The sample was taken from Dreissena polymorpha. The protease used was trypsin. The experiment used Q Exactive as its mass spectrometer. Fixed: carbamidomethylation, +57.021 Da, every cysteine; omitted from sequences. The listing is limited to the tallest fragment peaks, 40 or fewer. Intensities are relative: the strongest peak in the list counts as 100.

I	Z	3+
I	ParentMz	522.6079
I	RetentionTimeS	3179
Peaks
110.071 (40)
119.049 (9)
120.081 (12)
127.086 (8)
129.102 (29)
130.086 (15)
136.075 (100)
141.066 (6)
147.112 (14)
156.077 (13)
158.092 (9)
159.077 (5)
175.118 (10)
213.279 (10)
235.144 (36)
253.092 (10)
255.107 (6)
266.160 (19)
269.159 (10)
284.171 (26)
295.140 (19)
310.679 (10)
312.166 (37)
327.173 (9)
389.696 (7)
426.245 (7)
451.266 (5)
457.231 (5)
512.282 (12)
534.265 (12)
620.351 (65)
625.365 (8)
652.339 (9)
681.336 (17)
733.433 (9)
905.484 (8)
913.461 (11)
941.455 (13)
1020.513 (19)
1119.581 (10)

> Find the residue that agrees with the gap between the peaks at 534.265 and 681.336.
The spacing comes out at 147.071. That corresponds to phenylalanine (F), residue mass 147.068.

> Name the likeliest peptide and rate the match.
YVDRFPYILDHK
Assignment confidence: 0.99
Other contenders: nothing close

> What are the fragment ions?
imm H (110.071), imm F (120.081), y1-18 (129.102), y1-17 (130.086), imm Y (136.075), y1 (147.112), a2 (235.144), internal DH (253.092), y2-18 (266.160), y2 (284.171), b6^2+ (389.696), y4 (512.282), b4 (534.265), y5 (625.365), y10^2+ (652.339), b5 (681.336), b7 (941.455)

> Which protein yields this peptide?
Sulfatase N-terminal domain-containing protein (DPMN_031888, A0A9D4M5H1), residues 258 to 269.

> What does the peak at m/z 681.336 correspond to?
Peak m/z 681.336 -> b5: the first 5 residues (YVDRF), charge 1+.